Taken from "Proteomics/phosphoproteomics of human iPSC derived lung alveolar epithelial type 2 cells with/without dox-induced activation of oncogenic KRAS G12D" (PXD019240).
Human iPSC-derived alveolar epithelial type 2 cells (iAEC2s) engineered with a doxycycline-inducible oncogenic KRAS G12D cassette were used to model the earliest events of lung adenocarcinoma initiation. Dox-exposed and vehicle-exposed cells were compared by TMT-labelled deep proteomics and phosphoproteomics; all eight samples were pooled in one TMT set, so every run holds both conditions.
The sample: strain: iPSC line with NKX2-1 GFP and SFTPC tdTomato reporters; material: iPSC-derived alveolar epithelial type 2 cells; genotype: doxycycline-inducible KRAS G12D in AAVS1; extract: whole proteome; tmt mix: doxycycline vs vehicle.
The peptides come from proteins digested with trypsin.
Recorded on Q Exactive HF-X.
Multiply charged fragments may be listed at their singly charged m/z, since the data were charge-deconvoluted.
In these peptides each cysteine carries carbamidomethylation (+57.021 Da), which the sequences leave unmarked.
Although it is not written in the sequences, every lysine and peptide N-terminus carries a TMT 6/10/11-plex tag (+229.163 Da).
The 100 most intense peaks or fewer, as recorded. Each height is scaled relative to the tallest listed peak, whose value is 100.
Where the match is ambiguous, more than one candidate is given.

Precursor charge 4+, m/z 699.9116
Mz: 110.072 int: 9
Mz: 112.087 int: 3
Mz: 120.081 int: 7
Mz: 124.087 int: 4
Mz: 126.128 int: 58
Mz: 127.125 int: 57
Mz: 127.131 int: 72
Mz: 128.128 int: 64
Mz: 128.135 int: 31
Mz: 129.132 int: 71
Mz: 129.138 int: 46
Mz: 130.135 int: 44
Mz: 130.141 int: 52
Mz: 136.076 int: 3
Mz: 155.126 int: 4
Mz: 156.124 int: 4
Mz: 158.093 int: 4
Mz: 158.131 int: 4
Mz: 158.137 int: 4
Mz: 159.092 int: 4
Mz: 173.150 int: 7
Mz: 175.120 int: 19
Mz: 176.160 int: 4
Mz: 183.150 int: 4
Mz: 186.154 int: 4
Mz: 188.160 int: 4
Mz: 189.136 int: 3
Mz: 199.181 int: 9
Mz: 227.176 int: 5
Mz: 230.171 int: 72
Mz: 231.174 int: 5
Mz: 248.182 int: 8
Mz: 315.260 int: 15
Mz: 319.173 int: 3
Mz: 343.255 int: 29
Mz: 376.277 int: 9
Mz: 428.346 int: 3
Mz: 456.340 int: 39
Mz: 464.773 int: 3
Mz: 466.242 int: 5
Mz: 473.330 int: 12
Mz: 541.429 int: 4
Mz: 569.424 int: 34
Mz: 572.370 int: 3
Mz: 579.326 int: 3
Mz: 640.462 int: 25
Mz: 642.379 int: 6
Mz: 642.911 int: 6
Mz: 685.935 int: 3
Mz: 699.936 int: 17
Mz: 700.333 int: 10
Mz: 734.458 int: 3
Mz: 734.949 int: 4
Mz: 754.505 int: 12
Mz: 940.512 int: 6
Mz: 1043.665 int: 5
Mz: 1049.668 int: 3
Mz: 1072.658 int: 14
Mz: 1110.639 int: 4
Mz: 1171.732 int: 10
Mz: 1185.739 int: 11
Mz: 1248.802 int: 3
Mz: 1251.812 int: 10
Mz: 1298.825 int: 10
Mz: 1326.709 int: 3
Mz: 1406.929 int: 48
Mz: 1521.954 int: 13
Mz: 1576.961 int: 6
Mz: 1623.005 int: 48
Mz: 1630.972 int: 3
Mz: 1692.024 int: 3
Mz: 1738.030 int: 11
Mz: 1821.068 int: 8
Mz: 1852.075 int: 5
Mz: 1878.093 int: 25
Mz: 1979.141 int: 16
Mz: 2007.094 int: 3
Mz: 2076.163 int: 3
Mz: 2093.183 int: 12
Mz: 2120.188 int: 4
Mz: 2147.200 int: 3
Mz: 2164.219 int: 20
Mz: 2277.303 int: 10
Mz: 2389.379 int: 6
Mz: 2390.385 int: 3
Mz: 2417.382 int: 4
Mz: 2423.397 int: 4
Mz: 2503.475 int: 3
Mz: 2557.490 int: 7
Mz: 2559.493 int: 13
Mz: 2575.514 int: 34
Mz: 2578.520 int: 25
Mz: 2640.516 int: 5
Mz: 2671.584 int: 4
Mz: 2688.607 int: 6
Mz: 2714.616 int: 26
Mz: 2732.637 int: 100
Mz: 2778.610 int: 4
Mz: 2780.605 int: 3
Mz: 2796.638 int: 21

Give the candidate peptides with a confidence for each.
1) ILIANTGM[Oxidation]DTDKIKIFGSR: secure, 99%

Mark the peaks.
y1	175.120
y3	319.173
y4	466.242
y5	579.326
y7	1049.668
y8	1406.929
y9	1521.954
y10	1623.005
y11	1738.030
b1	343.255
b2	456.340
b3	569.424
b4	640.462
b5	754.505
y1-NH3	158.093
y12-CH4SO	1821.068
y13-CH4SO	1878.093
y14-CH4SO	1979.141
y15-CH4SO	2093.183
y16-CH4SO	2164.219
y17-CH4SO	2277.303
y18-CH4SO	2390.385
b9-CH4SO	1110.639
b11-CH4SO	1326.709
a1	315.260
a2	428.346
a3	541.429
prec	2796.638
imm. R-NH3	112.087
imm. F	120.081
cleaved tag	230.171
reporter	126.128
reporter	127.125
reporter	127.131
reporter	128.128
reporter	128.135
reporter	129.132
reporter	129.138
reporter	130.135
reporter	130.141
cleaved tag iso1	231.174

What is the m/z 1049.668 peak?
m/z 1049.668: y7, the last 7 residues (IKIFGSR), charge 1+.